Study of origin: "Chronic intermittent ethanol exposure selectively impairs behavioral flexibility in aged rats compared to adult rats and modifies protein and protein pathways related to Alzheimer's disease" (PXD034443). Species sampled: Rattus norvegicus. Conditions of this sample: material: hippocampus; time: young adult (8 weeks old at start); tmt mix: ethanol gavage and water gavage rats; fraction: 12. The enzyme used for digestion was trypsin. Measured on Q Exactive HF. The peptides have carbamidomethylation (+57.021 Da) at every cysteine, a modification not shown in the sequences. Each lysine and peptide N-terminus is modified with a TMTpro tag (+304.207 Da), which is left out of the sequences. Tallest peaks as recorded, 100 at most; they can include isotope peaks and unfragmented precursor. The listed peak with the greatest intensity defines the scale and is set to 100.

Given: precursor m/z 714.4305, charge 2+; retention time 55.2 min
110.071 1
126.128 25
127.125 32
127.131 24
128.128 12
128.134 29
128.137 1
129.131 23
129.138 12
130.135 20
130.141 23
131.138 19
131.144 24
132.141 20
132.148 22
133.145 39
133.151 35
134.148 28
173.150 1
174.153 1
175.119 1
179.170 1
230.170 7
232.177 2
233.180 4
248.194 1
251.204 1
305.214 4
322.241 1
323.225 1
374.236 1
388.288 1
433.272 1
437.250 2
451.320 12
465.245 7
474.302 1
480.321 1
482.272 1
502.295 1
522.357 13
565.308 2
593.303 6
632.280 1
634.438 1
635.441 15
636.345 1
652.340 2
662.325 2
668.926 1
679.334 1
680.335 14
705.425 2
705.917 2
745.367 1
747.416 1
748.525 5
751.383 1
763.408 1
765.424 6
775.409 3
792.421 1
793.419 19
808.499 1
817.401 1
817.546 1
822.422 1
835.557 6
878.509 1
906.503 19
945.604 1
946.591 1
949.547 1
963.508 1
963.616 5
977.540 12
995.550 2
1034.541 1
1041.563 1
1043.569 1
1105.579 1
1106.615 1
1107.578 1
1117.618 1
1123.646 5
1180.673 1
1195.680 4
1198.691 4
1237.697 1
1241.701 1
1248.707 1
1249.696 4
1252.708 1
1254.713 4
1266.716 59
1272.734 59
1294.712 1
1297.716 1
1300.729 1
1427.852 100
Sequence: CQSILAK
Posterior probability: 0.99
Calculated monoisotopic mass: 1426.8463 Da | Precursor error: +0.1 ppm | Matched intensity: 78% | Bonds covered: 6 of 6 | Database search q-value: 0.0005 | From protein: G-protein coupled receptor 37-like 1 (Gpr37l1, Q9QYC5) | Protein positions: 245-251 | Protein's organism: Rattus norvegicus | Neutral mass: 1426.846 Da | Residues whose order the peaks leave open: none
What each peak is:
451.320 y1 +K
522.357 y2 +A
635.441 y3 +L
748.525 y4 +I
835.557 y5 +S
963.616 y6 +Q
465.245 b1 +C
593.303 b2 +Q
680.335 b3 +S
793.419 b4 +I
906.503 b5 +L
977.540 b6 +A
817.546 y5-H2O
945.604 y6-H2O
946.591 y6-NH3
662.325 b3-H2O
775.409 b4-H2O
437.250 a1
565.308 a2
652.340 a3
765.424 a4
878.509 a5
949.547 a6
705.425 p-H2O++
705.917 p-NH3++
1427.852 p
305.214 tag ion
126.128 tag reporter
127.125 tag reporter
127.131 tag reporter
128.128 tag reporter
128.134 tag reporter
128.137 tag reporter
129.131 tag reporter
129.138 tag reporter
130.135 tag reporter
130.141 tag reporter
131.138 tag reporter
131.144 tag reporter
132.141 tag reporter
132.148 tag reporter
133.145 tag reporter
133.151 tag reporter
134.148 tag reporter